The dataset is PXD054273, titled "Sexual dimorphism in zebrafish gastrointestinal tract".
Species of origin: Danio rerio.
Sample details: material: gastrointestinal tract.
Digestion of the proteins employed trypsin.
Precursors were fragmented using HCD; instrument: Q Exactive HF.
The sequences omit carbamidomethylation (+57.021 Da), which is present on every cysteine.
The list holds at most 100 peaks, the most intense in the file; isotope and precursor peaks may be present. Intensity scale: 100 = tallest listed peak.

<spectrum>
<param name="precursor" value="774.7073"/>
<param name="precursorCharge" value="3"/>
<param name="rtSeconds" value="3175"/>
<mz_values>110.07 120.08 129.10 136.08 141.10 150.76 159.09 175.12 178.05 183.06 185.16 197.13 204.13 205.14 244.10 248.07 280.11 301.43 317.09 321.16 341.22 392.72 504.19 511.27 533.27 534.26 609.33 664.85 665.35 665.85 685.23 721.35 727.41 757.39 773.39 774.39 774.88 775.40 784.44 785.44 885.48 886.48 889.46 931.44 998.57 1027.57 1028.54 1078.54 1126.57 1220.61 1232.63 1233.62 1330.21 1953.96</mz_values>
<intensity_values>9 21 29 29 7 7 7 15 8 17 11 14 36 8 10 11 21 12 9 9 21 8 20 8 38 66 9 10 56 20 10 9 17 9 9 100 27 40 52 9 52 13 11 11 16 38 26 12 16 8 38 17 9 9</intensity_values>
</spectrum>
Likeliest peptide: SGCQAIVDTGTSM(ox)ITGPVQEVR - strong, 90%
Formula: C94H160N28O36S2; Theoretical neutral mass: 2321.0991 Da; Precursor mass error: +0.4 ppm; Matched intensity: 22%; Backbone bonds with an ion: 7 of 21; Taxon: Danio rerio; Neutral mass: 2321.100 Da; Residues whose order the peaks leave open: S1-A5, I6-T11, S12-M13, P17-V21
Peak assignments: 175.12 (y1), 392.72 (y7^2), 504.19 (b5), 727.41 (y6), 784.44 (y7), 785.44 (y7 iso1), 885.48 (y8), 886.48 (y8 iso1), 998.57 (y9), 1232.63 (y11)